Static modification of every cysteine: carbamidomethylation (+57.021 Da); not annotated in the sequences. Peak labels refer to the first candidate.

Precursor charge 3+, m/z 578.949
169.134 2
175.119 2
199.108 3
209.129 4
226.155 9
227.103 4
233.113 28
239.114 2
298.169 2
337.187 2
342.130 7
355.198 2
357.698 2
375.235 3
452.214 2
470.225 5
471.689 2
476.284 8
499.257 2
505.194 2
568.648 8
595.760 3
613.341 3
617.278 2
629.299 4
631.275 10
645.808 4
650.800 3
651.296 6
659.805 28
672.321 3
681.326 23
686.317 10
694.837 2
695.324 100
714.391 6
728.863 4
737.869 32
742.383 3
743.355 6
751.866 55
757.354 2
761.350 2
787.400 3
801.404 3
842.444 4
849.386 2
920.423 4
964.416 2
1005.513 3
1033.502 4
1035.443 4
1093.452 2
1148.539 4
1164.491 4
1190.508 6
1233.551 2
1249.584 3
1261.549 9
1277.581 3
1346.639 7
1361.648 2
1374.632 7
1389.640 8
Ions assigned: y(2) at 233.113; b(2) at 226.155; b(3) at 355.198; b(4) at 470.225; b(6) at 761.350; b(12)++ at 659.805; b(13) at 1389.640; b(13)++ at 695.324; b(14)++ at 751.866; b(15)++ at 801.404; y(8)-H2O at 842.444; b(2)-NH3 at 209.129; b(3)-H2O at 337.187; b(4)-H2O at 452.214; b(4)-NH3++ at 227.103; b(12)-H2O++ at 650.800; b(12)-NH3++ at 651.296; b(13)-H2O++ at 686.317; b(14)-NH3++ at 743.355; a(13) at 1361.648; internal PED at 342.130; internal PEDY at 505.194
Candidate: KPEDYQGGRTGEAIVD
P(correct): 0.99
Could also be: none
Intensity explained: 59%; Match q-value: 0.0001; Species: Mus musculus

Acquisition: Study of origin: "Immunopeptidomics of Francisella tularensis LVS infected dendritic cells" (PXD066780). The peptides under study were measured in the absence of a protease digestion step. Instrument of acquisition: Q Exactive.